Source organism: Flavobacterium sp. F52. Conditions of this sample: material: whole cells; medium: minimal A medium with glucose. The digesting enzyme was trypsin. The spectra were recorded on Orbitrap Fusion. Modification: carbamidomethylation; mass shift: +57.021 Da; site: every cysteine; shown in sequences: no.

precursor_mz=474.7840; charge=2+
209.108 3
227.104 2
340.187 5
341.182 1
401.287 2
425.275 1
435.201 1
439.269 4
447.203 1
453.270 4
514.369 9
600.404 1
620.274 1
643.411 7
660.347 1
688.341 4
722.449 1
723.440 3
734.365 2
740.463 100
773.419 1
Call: AHPEILIR 99%
Calculated mass: 947.5553 Da | Error: -1.9 ppm | Intensity explained: 89% | Backbone bonds with an ion: 5 of 7 | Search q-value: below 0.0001 | Residues whose order the peaks leave open: L6-R8
Fragment ions: 401.287 (y3), 514.369 (y4), 643.411 (y5), 740.463 (y6), 439.269 (y7^2), 435.201 (b4), 722.449 (y6-H2O), 723.440 (y6-NH3), 227.104 (internal PE), 340.187 (internal PEI), 453.270 (internal PEIL)